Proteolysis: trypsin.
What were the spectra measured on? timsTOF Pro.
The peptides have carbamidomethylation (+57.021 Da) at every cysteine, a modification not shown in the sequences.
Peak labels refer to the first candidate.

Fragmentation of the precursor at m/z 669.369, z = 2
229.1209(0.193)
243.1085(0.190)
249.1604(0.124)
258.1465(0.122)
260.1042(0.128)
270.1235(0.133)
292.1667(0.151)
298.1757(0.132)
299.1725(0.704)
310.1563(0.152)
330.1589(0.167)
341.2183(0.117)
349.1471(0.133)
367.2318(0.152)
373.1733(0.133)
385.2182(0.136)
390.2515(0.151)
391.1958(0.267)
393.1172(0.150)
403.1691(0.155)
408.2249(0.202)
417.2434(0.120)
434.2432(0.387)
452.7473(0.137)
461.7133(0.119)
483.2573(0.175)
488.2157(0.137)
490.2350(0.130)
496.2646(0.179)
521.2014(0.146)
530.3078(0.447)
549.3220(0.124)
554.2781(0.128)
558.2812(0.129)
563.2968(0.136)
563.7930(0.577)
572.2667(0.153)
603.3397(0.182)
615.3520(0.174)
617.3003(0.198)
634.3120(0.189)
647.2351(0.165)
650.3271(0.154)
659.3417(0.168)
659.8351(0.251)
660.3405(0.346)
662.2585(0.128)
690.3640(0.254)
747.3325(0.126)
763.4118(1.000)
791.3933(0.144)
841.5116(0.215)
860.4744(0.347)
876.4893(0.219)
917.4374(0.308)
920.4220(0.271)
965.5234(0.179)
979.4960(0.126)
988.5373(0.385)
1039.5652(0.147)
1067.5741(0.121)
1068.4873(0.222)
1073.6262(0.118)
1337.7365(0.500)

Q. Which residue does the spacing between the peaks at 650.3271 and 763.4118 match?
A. The match is leucine or isoleucine (L/I): gap 113.0847, residue mass 113.0841.

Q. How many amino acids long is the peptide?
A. A total of 11 residues.

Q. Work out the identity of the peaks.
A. b3 = 299.1725, y3-NH3 = 391.1958, y3 = 408.2249, y5 = 650.3271, y6 = 763.4118, y7 = 876.4893, y8 = 1039.5652

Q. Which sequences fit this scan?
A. ALNYILQNNFK
Confidence in the match: 0.99